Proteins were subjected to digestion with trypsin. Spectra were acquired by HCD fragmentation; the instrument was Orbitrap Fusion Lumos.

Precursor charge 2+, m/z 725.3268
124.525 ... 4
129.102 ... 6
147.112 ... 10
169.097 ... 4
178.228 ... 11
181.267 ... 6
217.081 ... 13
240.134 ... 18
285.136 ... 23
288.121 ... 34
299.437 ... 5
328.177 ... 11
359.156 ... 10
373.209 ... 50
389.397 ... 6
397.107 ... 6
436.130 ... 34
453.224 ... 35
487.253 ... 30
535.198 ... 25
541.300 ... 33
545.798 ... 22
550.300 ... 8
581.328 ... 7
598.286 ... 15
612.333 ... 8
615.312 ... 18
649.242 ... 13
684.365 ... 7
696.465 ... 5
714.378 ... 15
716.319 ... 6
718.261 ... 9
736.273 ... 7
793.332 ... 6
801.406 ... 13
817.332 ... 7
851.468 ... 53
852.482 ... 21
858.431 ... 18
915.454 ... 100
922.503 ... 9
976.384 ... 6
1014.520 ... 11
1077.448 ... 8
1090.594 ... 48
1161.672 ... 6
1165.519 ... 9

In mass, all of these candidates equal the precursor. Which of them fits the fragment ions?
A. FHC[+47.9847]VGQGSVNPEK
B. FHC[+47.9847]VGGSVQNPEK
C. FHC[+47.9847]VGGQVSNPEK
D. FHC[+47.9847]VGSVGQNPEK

FHC[+47.9847]VGGSVQNPEK, labeled B.

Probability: 90%
Identified fragments: 915.454 [y9]; 373.209 [y3]; 436.130 [b3]; 487.253 [y4]; 535.198 [b4]; 285.136 [b2]; 615.312 [y5]; 858.431 [y8]; 714.378 [y6]; 598.286 [y5-NH3]; 801.406 [y7]; 649.242 [b6]; 1014.520 [y10]; 147.112 [y1]; 1165.519 [y11]; 718.261 [b7-H2O]; 1077.448 [b10]; 736.273 [b7]; 817.332 [b8-H2O]; 129.102 [y1-H2O]; 716.319 [precursor-H2O^2+]